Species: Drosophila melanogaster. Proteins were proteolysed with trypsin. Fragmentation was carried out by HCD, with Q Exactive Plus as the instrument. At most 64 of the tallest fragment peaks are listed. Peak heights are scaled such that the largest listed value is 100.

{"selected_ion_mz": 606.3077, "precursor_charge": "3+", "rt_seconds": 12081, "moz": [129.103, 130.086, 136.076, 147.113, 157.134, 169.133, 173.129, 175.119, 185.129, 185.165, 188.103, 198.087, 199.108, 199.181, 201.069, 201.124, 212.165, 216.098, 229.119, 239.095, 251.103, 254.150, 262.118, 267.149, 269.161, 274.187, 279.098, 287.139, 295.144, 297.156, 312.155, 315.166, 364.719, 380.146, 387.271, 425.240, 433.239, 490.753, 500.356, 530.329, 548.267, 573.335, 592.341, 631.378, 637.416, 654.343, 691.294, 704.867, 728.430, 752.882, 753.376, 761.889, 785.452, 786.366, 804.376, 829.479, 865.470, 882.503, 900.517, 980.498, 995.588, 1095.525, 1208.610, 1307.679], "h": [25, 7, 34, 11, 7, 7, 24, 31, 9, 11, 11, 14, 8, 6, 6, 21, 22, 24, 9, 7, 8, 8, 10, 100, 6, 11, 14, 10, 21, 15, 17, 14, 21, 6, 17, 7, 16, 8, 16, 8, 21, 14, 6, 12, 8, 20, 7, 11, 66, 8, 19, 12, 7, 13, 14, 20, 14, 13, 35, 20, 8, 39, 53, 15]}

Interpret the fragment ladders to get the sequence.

The precursor appears at m/z 606.3077 with charge 3+; its neutral mass is 1815.901 Da.

y series | from C-terminus | start H2O + H+ (19.018):
y1 175.119: +156.101 = R
y2 274.187: +99.068 = V
y3 387.271: +113.084 = L/I
y4 500.356: +113.085 = L/I
y5 637.416: +137.060 = H
y6 865.470: +228.054 = C(+125.05)
y7 980.498: +115.028 = D
y8 1095.525: +115.027 = D
y9 1208.610: +113.085 = L/I
y10 1307.679: +99.069 = V
Last y -> MH+ (whole peptide): 509.23 = an unresolved gap

That gives [509.23 Da]VLDDC[+125.0477]HLLVR; these steps do not settle the rest. Read L as L or I.

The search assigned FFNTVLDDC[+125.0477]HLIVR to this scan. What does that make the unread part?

509.23 Da is FFNT, whose residues add up to 509.227.
The peptide's calculated mass is 1815.898 Da.

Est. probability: 0.99
Labelled peaks: internal TV-CO 173.129, y1+ 175.119, internal NT-CO 188.103, internal NT-H2O 198.087, internal TV 201.124, internal NT 216.098, internal LD 229.119, internal FN 262.118, a2+ 267.149, y2+ 274.187, b2+ 295.144, internal NTV-H2O 297.156, internal NTV 315.166, y3+ 387.271, y6++ 433.239, y7++ 490.753, y4+ 500.356, y8++ 548.267, y5+ 637.416, y10++ 654.343, y11++ 704.867, y12-H2O++ 752.882, y12-NH3++ 753.376, y12++ 761.889, y6+ 865.470, y7+ 980.498, y8+ 1095.525, y9+ 1208.610, y10+ 1307.679